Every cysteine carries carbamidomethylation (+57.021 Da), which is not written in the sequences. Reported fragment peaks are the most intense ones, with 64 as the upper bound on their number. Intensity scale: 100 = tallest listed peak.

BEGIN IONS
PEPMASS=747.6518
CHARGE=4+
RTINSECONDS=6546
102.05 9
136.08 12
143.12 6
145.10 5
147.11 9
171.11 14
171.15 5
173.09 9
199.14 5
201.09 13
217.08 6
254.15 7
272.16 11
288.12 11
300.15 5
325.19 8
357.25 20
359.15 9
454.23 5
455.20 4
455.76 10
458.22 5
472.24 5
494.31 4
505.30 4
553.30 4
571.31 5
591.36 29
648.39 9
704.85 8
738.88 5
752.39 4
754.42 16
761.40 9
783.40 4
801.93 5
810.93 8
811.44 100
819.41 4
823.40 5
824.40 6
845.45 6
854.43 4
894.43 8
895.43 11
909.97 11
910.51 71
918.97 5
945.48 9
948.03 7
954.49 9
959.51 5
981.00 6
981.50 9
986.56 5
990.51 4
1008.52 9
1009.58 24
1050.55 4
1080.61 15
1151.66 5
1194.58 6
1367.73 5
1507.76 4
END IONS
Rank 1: LGTAEVESALVSHNLVSEAAVVGYPHPIK 0.99
Molecular formula: C134H215N35O42
Monoisotopic mass: 2986.5764 Da
Residues the ladder does not order: L1-G2, A4-E5, E7-V11, S12-N14, S17-E18, P27-I28
Interpreted peaks: 147.11 is y1 | 357.25 is y3 | 494.31 is y4 | 591.36 is y5 | 754.42 is y6 | 811.44 is y7 | 910.51 is y8 | 455.76 is y8²⁺ | 1009.58 is y9 | 505.30 is y9²⁺ | 1080.61 is y10 | 1151.66 is y11 | 1367.73 is y13 | 959.51 is y18²⁺ | 171.11 is b2 | 272.16 is b3 | 472.24 is b5 | 571.31 is b6 | 704.85 is b14²⁺ | 761.40 is b15²⁺ | 810.93 is b16²⁺ | 918.97 is b18²⁺ | 954.49 is b19²⁺ | 254.15 is b3-H2O | 325.19 is b4-H2O | 454.23 is b5-H2O | 553.30 is b6-H2O | 752.39 is b15-H2O²⁺ | 801.93 is b16-H2O²⁺ | 845.45 is b17-H2O²⁺ | 909.97 is b18-H2O²⁺ | 945.48 is b19-H2O²⁺ | 981.00 is b20-H2O²⁺ | 981.50 is b20-NH3²⁺ | 143.12 is a2 | 145.10 is internal-TA-CO | 171.15 is internal-VV-CO | 173.09 is internal-TA | 199.14 is internal-VV | 201.09 is internal-AE | 217.08 is internal-ES | 288.12 is internal-ESA | 300.15 is internal-AEV | 359.15 is internal-GTAE | 455.20 is internal-GYPH | 102.05 is immonium E | 136.08 is immonium Y

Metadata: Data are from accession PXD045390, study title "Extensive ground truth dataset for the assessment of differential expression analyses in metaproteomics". Proteolytic enzyme: trypsin. Instrument: Orbitrap Exploris 480, HCD.